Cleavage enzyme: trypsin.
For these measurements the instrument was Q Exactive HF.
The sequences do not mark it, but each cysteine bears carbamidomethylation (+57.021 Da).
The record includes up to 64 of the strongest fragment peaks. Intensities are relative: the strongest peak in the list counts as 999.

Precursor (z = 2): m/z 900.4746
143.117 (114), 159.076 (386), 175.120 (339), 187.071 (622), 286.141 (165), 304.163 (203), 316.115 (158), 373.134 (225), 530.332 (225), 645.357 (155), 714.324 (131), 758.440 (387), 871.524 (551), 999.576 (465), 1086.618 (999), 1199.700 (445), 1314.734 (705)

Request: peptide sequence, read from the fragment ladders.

Taking the precursor at m/z 900.4746 with its charge of 2+, we get a neutral mass of 1798.935 Da.

The y ions, taken from the C-terminus, build up from water plus a proton (19.018):
y1 175.120: +156.102 = R
y2 304.163: +129.043 = E
y4 530.332: +226.169 = perhaps L/I + L/I
y5 645.357: +115.025 = D
y6 758.440: +113.083 = L/I
y7 871.524: +113.084 = L/I
y8 999.576: +128.052 = Q
y9 1086.618: +87.042 = S
y10 1199.700: +113.082 = L/I
y11 1314.734: +115.034 = D
Whole peptide (MH+) minus the last y ion: 485.21 = unidentified residues

b-ion ladder, read starting at the N-terminus, from a single proton (1.007):
b? 187.071: +186.064 = a gap, perhaps W, or A + D, or E + G
b? 316.115: +129.044 = E
b? 373.134: +57.019 = G
b? 714.324: +341.190 = unidentified residues

The complement of y 1314.734 lies 113.08 from b 373.134: L/I

Result: {186.064}EGLDLSQLLD{226.169}ER, incomplete where a mass is shown. Each L may be isoleucine.

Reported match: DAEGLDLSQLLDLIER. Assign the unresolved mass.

DA weighs 186.064, for the gap of 186.064.
LI weighs 226.168, for the gap of 226.169.
Its calculated mass is 1798.931 Da, and the precursor gives 1798.935.

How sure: 99%
Assigned peaks:
m/z 159.076: a2+
m/z 175.120: y1+
m/z 187.071: b2+
m/z 286.141: GLD internal
m/z 304.163: y2+
m/z 316.115: b3+
m/z 373.134: b4+
m/z 530.332: y4+
m/z 645.357: y5+
m/z 714.324: b7+
m/z 758.440: y6+
m/z 871.524: y7+
m/z 999.576: y8+
m/z 1086.618: y9+
m/z 1199.700: y10+
m/z 1314.734: y11+